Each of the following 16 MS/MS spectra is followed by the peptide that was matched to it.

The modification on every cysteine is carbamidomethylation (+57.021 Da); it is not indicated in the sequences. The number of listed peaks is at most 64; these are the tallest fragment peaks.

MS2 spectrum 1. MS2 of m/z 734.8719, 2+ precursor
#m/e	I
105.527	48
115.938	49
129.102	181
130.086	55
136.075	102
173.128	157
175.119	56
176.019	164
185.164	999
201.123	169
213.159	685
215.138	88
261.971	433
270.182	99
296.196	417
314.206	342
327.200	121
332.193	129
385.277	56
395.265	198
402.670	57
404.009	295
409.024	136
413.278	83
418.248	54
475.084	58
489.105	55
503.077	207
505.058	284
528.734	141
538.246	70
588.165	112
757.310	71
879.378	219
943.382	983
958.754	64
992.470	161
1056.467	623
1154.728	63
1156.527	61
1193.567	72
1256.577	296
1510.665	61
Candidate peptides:
1. VITVIGEM(ox)DYNAK: 0.99
Modified residues: oxidation on M8
Theoretical neutral mass: 1467.7279 Da
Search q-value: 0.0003
Residues the ladder does not order: V1-I2, G6-E7, M8-Y10, N11-K13
Explained peaks: 332.193 (y3+ +NAK); 757.310 (y6+ +M(ox)DY); 943.382 (y8+ +GE); 1056.467 (y9+ +I); 528.734 (y9++); 1256.577 (y11+ +TV); 213.159 (b2+ +VI); 314.206 (b3+ +T); 413.278 (b4+ +V); 129.102 (y1-H2O+); 130.086 (y1-NH3+); 201.123 (y2-NH3+); 879.378 (y8-CH4SO+); 992.470 (y9-CH4SO+); 296.196 (b3-H2O+); 395.265 (b4-H2O+); 185.164 (a2+); 385.277 (a4+); 215.138 (int. IT); 270.182 (int. VIG); 136.075 (Y immonium)

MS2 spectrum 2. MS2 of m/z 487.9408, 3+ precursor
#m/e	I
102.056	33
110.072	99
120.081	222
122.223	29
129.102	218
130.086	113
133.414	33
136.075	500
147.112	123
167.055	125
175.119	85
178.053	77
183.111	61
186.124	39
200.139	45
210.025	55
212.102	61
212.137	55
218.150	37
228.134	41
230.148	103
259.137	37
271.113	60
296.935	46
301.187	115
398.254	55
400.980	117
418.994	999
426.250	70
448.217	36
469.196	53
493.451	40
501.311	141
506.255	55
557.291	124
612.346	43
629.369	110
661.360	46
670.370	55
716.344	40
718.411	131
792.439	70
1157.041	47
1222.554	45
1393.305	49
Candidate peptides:
1. KEDAIIYQVNIR: 0.90
Modified residues: none
Theoretical neutral mass: 1460.7987 Da
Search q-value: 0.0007
Taxon: Flavobacterium johnsoniae
Residues the ladder does not order: K1-I5, V9-I11
Explained peaks: 175.119 (y1+ +R); 501.311 (y4+ +VNI); 629.369 (y5+ +Q); 792.439 (y6+ +Y); 557.291 (b5+); 670.370 (b6+ +I); 612.346 (y5-NH3+); 230.148 (a2+); 102.056 (E immonium); 136.075 (Y immonium)

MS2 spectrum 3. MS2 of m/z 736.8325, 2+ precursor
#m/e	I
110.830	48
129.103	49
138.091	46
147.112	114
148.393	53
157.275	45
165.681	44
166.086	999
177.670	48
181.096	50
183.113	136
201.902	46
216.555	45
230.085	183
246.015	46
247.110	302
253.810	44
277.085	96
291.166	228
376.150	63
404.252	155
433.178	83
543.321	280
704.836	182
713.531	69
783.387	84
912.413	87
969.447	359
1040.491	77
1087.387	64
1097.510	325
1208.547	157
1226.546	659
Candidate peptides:
1. VM(ox)EGAGEDTYLGSK: 0.99
Modified residues: oxidation on M2
Theoretical neutral mass: 1471.6501 Da
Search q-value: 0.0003
Residues the ladder does not order: V1-M2, G6-E7, D8-Y10, G12-S13
Explained peaks: 147.112 (y1+ +K); 291.166 (y3+ +GS); 404.252 (y4+ +L); 783.387 (y7+ +DTY); 969.447 (y9+ +GE); 1040.491 (y10+ +A); 1097.510 (y11+ +G); 1226.546 (y12+ +E); 247.110 (b2+ +VM(ox)); 376.150 (b3+ +E); 433.178 (b4+ +G); 129.103 (y1-H2O+); 1208.547 (y12-H2O+); 183.113 (b2-CH4SO+); 704.836 (p-CH4SO++); 277.085 (int. M(ox)E)

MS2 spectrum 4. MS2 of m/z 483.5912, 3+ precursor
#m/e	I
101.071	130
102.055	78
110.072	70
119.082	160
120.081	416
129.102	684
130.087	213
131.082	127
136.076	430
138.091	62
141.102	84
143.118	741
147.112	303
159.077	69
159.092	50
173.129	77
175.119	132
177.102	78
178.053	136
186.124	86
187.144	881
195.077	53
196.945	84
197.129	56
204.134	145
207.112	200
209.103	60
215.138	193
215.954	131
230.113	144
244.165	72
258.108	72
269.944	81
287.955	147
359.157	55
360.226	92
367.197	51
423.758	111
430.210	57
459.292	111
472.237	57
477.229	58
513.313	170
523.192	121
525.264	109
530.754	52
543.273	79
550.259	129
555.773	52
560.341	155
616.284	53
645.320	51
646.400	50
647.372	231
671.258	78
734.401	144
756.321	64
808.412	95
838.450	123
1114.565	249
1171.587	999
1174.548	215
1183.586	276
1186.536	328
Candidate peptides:
1. TQEIAATSSTVNVK: 0.99
Modified residues: none
Theoretical neutral mass: 1447.7518 Da
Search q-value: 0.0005
Taxon: Flavobacterium johnsoniae
Residues the ladder does not order: T1-Q2, A6-T7, N12-V13
Explained peaks: 147.112 (y1+ +K); 360.226 (y3+ +NV); 459.292 (y4+ +V); 560.341 (y5+ +T); 647.372 (y6+ +S); 734.401 (y7+ +S); 230.113 (b2+ +TQ); 359.157 (b3+ +E); 472.237 (b4+ +I); 543.273 (b5+ +A); 129.102 (y1-H2O+); 130.087 (y1-NH3+); 525.264 (b5-H2O+); 1186.536 (b12-NH3+); 101.071 (Q immonium); 102.055 (E immonium)

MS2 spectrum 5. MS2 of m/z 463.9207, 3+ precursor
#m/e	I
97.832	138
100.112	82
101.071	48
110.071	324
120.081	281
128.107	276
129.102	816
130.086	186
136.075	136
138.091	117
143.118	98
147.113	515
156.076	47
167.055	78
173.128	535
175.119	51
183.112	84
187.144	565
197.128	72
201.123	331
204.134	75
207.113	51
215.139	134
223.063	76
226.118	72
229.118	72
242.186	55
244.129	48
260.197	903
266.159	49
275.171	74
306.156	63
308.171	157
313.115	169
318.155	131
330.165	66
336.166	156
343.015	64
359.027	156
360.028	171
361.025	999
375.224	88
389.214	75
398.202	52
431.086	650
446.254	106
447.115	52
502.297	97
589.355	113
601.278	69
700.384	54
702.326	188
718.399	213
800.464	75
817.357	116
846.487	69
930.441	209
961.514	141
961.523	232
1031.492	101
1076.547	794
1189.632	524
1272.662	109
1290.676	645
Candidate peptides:
1. VTLDDKETLDLK: 0.99
Modified residues: none
Theoretical neutral mass: 1388.7399 Da
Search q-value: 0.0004
Taxon: Flavobacterium johnsoniae
Residues the ladder does not order: T8-L9
Explained peaks: 147.113 (y1+ +K); 260.197 (y2+ +L); 375.224 (y3+ +D); 589.355 (y5+ +TL); 718.399 (y6+ +E); 846.487 (y7+ +K); 961.523 (y8+ +D); 1076.547 (y9+ +D); 1189.632 (y10+ +L); 1290.676 (y11+ +T); 201.123 (b2+ +VT); 129.102 (y1-H2O+); 130.086 (y1-NH3+); 242.186 (y2-H2O+); 700.384 (y6-H2O+); 1272.662 (y11-H2O+); 183.112 (b2-H2O+); 173.128 (a2+); 187.144 (int. TL-CO); 197.128 (int. TL-H2O); 215.139 (int. TL); 229.118 (int. LD); 244.129 (int. DK); 330.165 (int. TLD)

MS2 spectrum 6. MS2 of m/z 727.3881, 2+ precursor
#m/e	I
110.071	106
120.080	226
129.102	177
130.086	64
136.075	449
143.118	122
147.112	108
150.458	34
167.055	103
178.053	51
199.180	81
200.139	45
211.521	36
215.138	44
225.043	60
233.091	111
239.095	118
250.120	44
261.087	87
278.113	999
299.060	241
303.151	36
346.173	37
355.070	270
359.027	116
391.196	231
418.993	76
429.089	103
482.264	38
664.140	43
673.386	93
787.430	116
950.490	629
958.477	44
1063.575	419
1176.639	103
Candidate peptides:
1. YNILYNGGLGLEK: 0.99
Modified residues: none
Theoretical neutral mass: 1452.7613 Da
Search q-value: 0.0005
Residues the ladder does not order: Y1-N2, G7-E12
Explained peaks: 147.112 (y1+ +K); 673.386 (y7+); 787.430 (y8+ +N); 950.490 (y9+ +Y); 1063.575 (y10+ +L); 278.113 (b2+ +YN); 391.196 (b3+ +I); 129.102 (y1-H2O+); 130.086 (y1-NH3+); 261.087 (b2-NH3+); 250.120 (a2+); 136.075 (Y immonium)

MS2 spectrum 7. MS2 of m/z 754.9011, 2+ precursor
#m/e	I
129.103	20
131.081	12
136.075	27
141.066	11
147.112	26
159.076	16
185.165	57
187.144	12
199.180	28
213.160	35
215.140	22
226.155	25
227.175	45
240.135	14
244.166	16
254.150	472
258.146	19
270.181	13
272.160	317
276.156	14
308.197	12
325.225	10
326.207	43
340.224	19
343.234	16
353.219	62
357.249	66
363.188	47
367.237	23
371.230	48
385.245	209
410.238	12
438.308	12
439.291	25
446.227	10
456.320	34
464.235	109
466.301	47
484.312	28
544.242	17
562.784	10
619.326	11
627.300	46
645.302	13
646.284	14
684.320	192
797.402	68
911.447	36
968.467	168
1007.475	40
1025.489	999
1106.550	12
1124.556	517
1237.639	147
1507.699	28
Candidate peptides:
1. GTILVGGNIGYTSEK: 0.99
Modified residues: none
Theoretical neutral mass: 1507.7882 Da
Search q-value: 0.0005
Residues the ladder does not order: G1-T2
Explained peaks: 147.112 (y1+ +K); 276.156 (y2+ +E); 363.188 (y3+ +S); 464.235 (y4+ +T); 627.300 (y5+ +Y); 684.320 (y6+ +G); 797.402 (y7+ +I); 911.447 (y8+ +N); 968.467 (y9+ +G); 1025.489 (y10+ +G); 1124.556 (y11+ +V); 562.784 (y11++); 1237.639 (y12+ +L); 619.326 (y12++); 159.076 (b2+ +GT); 272.160 (b3+ +I); 385.245 (b4+ +L); 484.312 (b5+ +V); 129.103 (y1-H2O+); 258.146 (y2-H2O+); 446.227 (y4-H2O+); 1007.475 (y10-H2O+); 1106.550 (y11-H2O+); 141.066 (b2-H2O+); 254.150 (b3-H2O+); 367.237 (b4-H2O+); 466.301 (b5-H2O+); 131.081 (a2+); 244.166 (a3+); 357.249 (a4+); 456.320 (a5+); 185.165 (int. LV-CO); 187.144 (int. TI-CO); 199.180 (int. IL-CO); 213.160 (int. LV); 215.140 (int. TI); 227.175 (int. IL); 270.181 (int. LVG); 136.075 (Y immonium)

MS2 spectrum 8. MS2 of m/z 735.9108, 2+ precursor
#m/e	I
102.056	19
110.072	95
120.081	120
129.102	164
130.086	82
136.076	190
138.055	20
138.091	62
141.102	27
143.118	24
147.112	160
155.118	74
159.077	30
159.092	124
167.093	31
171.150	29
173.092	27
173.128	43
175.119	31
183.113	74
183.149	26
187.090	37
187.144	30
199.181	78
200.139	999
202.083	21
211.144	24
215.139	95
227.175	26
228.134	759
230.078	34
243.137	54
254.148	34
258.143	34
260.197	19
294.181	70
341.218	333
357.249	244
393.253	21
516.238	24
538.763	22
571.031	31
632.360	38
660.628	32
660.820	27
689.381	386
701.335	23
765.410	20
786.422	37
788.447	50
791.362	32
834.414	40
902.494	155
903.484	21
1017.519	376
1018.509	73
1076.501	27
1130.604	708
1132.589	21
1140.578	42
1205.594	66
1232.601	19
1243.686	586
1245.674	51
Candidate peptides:
1. NIILDNVGSSTPIK: 0.99
Modified residues: none
Theoretical neutral mass: 1469.8090 Da
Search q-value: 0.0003
Taxon: Flavobacterium johnsoniae
Residues the ladder does not order: N1-I2, S9-T11
Explained peaks: 147.112 (y1+ +K); 260.197 (y2+ +I); 357.249 (y3+ +P); 632.360 (y6+ +SST); 689.381 (y7+ +G); 788.447 (y8+ +V); 902.494 (y9+ +N); 1017.519 (y10+ +D); 1130.604 (y11+ +L); 1243.686 (y12+ +I); 228.134 (b2+ +NI); 341.218 (b3+ +I); 129.102 (y1-H2O+); 130.086 (y1-NH3+); 765.410 (b7-NH3+); 200.139 (a2+); 183.149 (int. PI-CO); 199.181 (int. II-CO); 202.083 (int. DN-CO); 211.144 (int. PI); 227.175 (int. II); 230.078 (int. DN)

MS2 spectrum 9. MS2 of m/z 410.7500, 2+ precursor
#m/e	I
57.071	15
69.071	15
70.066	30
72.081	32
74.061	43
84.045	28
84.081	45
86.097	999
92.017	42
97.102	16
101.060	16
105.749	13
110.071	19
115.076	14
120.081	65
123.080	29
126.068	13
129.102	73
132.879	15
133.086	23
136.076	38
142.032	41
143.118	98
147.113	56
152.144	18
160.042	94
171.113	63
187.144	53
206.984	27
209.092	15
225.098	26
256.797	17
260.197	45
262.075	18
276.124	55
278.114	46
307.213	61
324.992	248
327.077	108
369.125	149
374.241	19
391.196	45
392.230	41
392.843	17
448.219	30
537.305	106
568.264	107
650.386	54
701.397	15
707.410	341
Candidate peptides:
1. LGLYNIK: 0.90
2. IGIYNIK: 0.10
Modified residues: none
Theoretical neutral mass: 819.4854 Da
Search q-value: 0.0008
Residues the ladder does not order: none
Explained peaks (first sequence): 147.113 (y1+ +K); 260.197 (y2+ +I); 374.241 (y3+ +N); 537.305 (y4+ +Y); 650.386 (y5+ +L); 707.410 (y6+ +G); 171.113 (b2+ +LG); 129.102 (y1-H2O+); 143.118 (a2+); 278.114 (int. YN); 391.196 (int. LYN); 448.219 (int. GLYN); 84.081 (K-NH3 immonium); 86.097 (L/I immonium); 136.076 (Y immonium)

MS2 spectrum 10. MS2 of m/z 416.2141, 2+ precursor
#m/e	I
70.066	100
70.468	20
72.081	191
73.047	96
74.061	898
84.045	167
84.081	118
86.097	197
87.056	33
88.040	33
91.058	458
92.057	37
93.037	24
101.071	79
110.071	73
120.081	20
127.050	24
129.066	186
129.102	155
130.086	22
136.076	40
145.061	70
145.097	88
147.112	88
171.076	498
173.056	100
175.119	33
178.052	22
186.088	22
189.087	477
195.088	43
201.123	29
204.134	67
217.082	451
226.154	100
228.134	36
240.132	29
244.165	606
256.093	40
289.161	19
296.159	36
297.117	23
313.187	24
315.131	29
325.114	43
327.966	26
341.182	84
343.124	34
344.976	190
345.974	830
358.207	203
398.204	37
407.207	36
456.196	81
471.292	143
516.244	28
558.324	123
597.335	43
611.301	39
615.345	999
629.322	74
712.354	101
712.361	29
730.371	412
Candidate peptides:
1. TDGSINPK: 0.99
Modified residues: none
Theoretical neutral mass: 830.4134 Da
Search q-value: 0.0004
Taxon: Flavobacterium johnsoniae
Residues the ladder does not order: none
Explained peaks: 147.112 (y1+ +K); 244.165 (y2+ +P); 358.207 (y3+ +N); 471.292 (y4+ +I); 558.324 (y5+ +S); 615.345 (y6+ +G); 730.371 (y7+ +D); 217.082 (b2+ +TD); 129.102 (y1-H2O+); 130.086 (y1-NH3+); 226.154 (y2-H2O+); 341.182 (y3-NH3+); 597.335 (y6-H2O+); 712.361 (y7-H2O+); 256.093 (b3-H2O+); 343.124 (b4-H2O+); 74.061 (a1+); 189.087 (a2+); 407.207 (p-H2O++); 127.050 (int. GS-H2O); 145.061 (int. GS); 173.056 (int. DG); 201.123 (int. SI); 228.134 (int. IN); 70.066 (P immonium); 84.081 (K-NH3 immonium); 86.097 (L/I immonium); 87.056 (N immonium); 88.040 (D immonium)

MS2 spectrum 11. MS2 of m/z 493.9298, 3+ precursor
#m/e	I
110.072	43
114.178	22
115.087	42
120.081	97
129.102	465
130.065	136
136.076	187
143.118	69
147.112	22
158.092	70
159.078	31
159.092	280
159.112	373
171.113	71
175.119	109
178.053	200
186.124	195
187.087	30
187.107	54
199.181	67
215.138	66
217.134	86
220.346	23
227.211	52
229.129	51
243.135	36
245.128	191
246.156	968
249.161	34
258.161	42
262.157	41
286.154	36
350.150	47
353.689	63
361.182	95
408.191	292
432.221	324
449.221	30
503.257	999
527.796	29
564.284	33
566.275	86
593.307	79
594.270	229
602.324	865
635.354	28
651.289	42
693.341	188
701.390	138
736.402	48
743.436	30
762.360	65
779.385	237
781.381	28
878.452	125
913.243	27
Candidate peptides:
1. GKPFYWVVAADAR: 0.99
Modified residues: none
Theoretical neutral mass: 1478.7670 Da
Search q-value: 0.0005
Taxon: Flavobacterium johnsoniae
Residues the ladder does not order: G1-K2, P3-Y5
Explained peaks: 175.119 (y1+ +R); 246.156 (y2+ +A); 361.182 (y3+ +D); 432.221 (y4+ +A); 503.257 (y5+ +A); 602.324 (y6+ +V); 701.390 (y7+ +V); 186.124 (b2+ +GK); 593.307 (b5+ +PFY); 779.385 (b6+ +W); 878.452 (b7+ +V); 158.092 (y1-NH3+); 229.129 (y2-NH3+); 762.360 (b6-NH3+); 143.118 (int. VA-CO); 171.113 (int. VA); 217.134 (int. PF-CO); 245.128 (int. PF); 258.161 (int. WV-CO); 286.154 (int. WV); 350.150 (int. YW); 408.191 (int. PFY); 449.221 (int. YWV); 594.270 (int. PFYW); 693.341 (int. PFYWV); 120.081 (F immonium); 136.076 (Y immonium); 159.092 (W immonium)

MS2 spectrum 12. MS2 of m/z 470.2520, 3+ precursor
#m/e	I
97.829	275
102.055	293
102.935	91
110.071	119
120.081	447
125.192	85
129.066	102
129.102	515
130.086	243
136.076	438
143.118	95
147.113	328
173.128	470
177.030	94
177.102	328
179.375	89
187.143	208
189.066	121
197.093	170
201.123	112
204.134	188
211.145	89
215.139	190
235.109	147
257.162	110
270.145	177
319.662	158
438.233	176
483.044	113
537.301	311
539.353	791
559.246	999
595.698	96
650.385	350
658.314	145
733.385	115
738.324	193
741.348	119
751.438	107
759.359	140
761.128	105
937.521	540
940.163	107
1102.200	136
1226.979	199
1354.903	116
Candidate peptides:
1. REGTDVTIVSFGK: 0.99
Modified residues: none
Theoretical neutral mass: 1407.7358 Da
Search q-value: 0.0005
Residues the ladder does not order: R1-D5, S10-F11
Explained peaks: 147.113 (y1+ +K); 204.134 (y2+ +G); 438.233 (y4+ +SF); 537.301 (y5+ +V); 650.385 (y6+ +I); 751.438 (y7+ +T); 559.246 (b5+); 658.314 (b6+ +V); 759.359 (b7+ +T); 129.102 (y1-H2O+); 130.086 (y1-NH3+); 741.348 (b7-H2O+); 102.055 (E immonium); 120.081 (F immonium)

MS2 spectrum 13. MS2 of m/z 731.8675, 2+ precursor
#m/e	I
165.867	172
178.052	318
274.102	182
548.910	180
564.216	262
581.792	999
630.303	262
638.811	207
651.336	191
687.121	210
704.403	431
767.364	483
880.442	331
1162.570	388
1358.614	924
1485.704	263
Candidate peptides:
1. VSNPNALFSDDRK: 0.90
Modified residues: none
Theoretical neutral mass: 1461.7212 Da
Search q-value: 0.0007
Residues the ladder does not order: V1-S2, P4-A6, F8-K13
Explained peaks: 767.364 (y6+); 880.442 (y7+ +L); 1162.570 (y10+ +PNA); 581.792 (y10++); 638.811 (y11++ +N); 630.303 (y11-NH3++)

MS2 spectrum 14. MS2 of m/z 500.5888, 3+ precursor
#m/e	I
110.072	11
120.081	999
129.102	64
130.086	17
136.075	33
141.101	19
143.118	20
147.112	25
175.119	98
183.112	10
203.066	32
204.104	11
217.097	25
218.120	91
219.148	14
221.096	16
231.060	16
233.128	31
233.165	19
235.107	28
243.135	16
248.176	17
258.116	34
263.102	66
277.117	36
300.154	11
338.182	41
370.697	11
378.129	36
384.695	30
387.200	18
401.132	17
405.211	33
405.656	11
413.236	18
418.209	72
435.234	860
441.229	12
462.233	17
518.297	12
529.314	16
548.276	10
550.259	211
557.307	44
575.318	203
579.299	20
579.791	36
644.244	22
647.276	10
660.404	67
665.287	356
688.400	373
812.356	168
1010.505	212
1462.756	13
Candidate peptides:
1. KFELGLFDDPYR: 0.99
Modified residues: none
Theoretical neutral mass: 1498.7456 Da
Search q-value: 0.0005
Residues the ladder does not order: K1-E3
Explained peaks: 175.119 (y1+ +R); 338.182 (y2+ +Y); 435.234 (y3+ +P); 218.120 (y3++); 550.259 (y4+ +D); 665.287 (y5+ +D); 812.356 (y6+ +F); 548.276 (y9++ +LGL); 405.211 (b3+ +KFE); 518.297 (b4+ +L); 575.318 (b5+ +G); 688.400 (b6+ +L); 418.209 (y3-NH3+); 647.276 (y5-H2O+); 387.200 (b3-H2O+); 557.307 (b5-H2O+); 248.176 (a2+); 660.404 (a6+); 203.066 (int. DD-CO); 231.060 (int. DD); 235.107 (int. FD-CO); 243.135 (int. EL); 263.102 (int. FD); 277.117 (int. FE); 300.154 (int. ELG); 378.129 (int. FDD); 413.236 (int. ELGL); 120.081 (F immonium); 136.075 (Y immonium)

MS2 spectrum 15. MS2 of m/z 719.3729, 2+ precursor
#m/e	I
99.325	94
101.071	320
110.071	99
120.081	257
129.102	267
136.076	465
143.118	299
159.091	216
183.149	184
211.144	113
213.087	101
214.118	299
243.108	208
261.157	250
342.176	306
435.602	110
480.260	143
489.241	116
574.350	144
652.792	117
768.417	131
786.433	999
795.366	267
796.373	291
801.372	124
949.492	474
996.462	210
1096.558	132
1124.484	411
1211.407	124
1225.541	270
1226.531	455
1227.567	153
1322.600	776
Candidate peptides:
1. VNQFYPDITVNK: 0.99
Modified residues: none
Theoretical neutral mass: 1436.7300 Da
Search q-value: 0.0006
Taxon: Flavobacterium johnsoniae
Residues the ladder does not order: V1-N2, P6-D7, I8-V10, N11-K12
Explained peaks: 261.157 (y2+ +NK); 574.350 (y5+ +ITV); 786.433 (y7+ +PD); 949.492 (y8+ +Y); 1096.558 (y9+ +F); 214.118 (b2+ +VN); 342.176 (b3+ +Q); 489.241 (b4+ +F); 129.102 (y1-H2O+); 768.417 (y7-H2O+); 213.087 (int. PD); 243.108 (int. NQ); 101.071 (Q immonium); 120.081 (F immonium); 136.076 (Y immonium)

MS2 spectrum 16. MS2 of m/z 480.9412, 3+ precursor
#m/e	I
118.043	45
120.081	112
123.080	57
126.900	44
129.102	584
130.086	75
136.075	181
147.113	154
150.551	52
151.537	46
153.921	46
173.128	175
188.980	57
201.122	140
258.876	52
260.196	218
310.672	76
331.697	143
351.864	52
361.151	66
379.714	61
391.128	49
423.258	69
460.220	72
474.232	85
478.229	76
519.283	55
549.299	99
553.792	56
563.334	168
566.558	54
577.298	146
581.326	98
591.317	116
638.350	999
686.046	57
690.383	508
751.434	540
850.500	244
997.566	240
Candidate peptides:
1. ISDKFVIGGTYLK: 0.99
Modified residues: none
Theoretical neutral mass: 1439.8024 Da
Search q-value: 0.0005
Taxon: Flavobacterium johnsoniae
Residues the ladder does not order: I1-S2, G9-T10
Explained peaks: 147.113 (y1+ +K); 260.196 (y2+ +L); 423.258 (y3+ +Y); 581.326 (y5+ +GT); 638.350 (y6+ +G); 751.434 (y7+ +I); 850.500 (y8+ +V); 997.566 (y9+ +F); 563.334 (y10++ +K); 201.122 (b2+ +IS); 591.317 (b5+ +DKF); 690.383 (b6+ +V); 129.102 (y1-H2O+); 130.086 (y1-NH3+); 310.672 (y6-H2O++); 173.128 (a2+); 478.229 (int. SDKF); 120.081 (F immonium); 136.075 (Y immonium)

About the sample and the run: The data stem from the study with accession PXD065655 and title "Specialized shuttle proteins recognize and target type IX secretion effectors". Biological source: Flavobacterium johnsoniae. The digestion used trypsin. Measured on Q Exactive Plus. Where isotope peaks gave a fragment's charge, it was converted to its singly charged m/z.